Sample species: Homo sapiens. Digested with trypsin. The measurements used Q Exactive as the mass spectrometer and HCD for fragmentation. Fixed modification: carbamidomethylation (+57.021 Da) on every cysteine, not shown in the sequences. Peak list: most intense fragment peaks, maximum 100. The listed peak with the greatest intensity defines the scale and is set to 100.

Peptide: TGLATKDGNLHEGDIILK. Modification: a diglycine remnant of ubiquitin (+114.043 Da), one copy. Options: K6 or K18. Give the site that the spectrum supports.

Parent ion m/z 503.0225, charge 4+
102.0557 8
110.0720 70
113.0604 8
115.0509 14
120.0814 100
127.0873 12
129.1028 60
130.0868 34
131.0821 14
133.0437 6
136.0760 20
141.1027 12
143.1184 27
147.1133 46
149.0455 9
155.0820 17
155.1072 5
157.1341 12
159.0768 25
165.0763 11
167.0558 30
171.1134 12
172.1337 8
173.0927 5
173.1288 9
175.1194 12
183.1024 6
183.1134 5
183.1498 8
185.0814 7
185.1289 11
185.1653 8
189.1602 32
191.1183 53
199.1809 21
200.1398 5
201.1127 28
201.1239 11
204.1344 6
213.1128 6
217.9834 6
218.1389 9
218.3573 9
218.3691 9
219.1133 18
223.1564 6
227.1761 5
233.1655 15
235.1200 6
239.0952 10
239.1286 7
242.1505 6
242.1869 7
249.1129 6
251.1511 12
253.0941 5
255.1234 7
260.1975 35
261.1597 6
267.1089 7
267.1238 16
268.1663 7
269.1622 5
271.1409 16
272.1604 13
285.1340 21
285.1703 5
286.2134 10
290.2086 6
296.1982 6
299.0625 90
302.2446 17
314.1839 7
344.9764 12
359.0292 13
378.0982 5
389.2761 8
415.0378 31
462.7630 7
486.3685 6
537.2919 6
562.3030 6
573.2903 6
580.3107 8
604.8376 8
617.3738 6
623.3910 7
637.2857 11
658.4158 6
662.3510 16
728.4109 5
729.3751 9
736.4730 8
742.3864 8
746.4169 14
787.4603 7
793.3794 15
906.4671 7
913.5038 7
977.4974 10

K6 fits y1 at 147.1133, y2 at 260.1975 and y12^2+ at 662.3510; the alternative, K18, fails to. The answer is K6, corresponding to TGLATK[GG]DGNLHEGDIILK.

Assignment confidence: 99%
Peak labels: {"imm E": 102.0557, "imm H": 110.0720, "y1-18": 129.1028, "y1-17": 130.0868, "a2": 131.0821, "y1": 147.1133, "b2": 159.0768, "y2-18": 242.1869, "y2": 260.1975, "b3": 272.1604, "y8^2+": 462.7630, "y4": 486.3685, "y11^2+": 604.8376, "y6": 658.4158, "y12^2+": 662.3510, "y7": 787.4603}